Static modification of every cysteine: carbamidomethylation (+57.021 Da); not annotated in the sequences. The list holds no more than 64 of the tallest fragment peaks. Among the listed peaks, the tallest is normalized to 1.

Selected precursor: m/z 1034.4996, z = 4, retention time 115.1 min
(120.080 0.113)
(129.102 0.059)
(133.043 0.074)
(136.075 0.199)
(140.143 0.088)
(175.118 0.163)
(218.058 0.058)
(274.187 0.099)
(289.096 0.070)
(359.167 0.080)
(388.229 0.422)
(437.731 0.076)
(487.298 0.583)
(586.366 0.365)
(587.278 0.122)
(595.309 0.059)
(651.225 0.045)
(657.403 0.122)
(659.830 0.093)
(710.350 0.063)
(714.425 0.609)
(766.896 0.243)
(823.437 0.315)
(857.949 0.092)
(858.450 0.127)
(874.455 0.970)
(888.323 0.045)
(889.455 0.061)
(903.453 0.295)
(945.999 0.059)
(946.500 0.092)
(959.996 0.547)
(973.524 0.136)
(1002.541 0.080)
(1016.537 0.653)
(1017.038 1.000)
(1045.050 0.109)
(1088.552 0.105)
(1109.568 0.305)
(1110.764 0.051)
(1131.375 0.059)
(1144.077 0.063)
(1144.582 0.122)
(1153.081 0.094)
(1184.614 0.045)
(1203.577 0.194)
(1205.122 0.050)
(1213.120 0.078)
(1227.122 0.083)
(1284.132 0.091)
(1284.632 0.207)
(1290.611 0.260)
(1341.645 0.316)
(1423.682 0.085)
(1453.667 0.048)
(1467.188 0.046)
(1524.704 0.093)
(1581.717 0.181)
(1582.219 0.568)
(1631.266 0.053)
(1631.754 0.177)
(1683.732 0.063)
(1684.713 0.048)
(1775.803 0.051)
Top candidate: RSDLDRFWLETLLCLIGESFDDYSDDVCGAVVNVR 90%
Monoisotopic mass: 4133.9463 Da
Cleavages seen: 28 of 34
Protein: Eukaryotic translation initiation factor 4E (EIF4E, P06730)
Location: 123-157
Precursor neutral mass: 4133.969 Da
Residues whose order the peaks leave open: R1-D3, L4-D5, R6-L9
Peaks accounted for: 1017.038 b16²⁺ iso1 | 874.455 y8 | 1016.537 b16²⁺ | 714.425 y7 | 487.298 y4 | 1582.219 b26²⁺ iso1 | 959.996 b15²⁺ | 388.229 y3 | 586.366 y5 | 1341.645 b22²⁺ | 823.437 b13²⁺ | 1109.568 b18²⁺ | 903.453 b14²⁺ | 1290.611 y12 | 766.896 b12²⁺ | 1284.632 b21²⁺ iso1 | 136.075 Y immonium | 1203.577 y11 | 1581.717 b26²⁺ | 1631.754 b27²⁺ iso1 | 175.118 y1 | 973.524 y9 | 657.403 y6 | 587.278 b5 | 1144.582 b19-H2O²⁺ iso1 | 120.080 F immonium | 1045.050 b17²⁺ | 1088.552 y10 | 274.187 y2 | 1153.081 b19²⁺ | 659.830 b10²⁺ | 1284.132 b21²⁺ | 359.167 b3 | 437.731 y8²⁺ | 133.043 C(cam) immonium | 289.096 internal-CGA | 710.350 b11²⁺ | 1144.077 b19-H2O²⁺ | 1683.732 y15 | 595.309 b9²⁺ | 218.058 internal-CG | 1631.266 b27²⁺ | 1453.667 y13

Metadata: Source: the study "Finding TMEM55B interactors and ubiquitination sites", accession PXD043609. Material from Homo sapiens was analysed. Conditions of this sample: strain: U2OS; material: cells; genotype: overexpression of TMEM55B-GFP; extract: GFP immunoprecipitation, gel bands. Proteins were cut into peptides with trypsin. The instrument was Orbitrap Fusion Lumos, and the fragmentation method was HCD.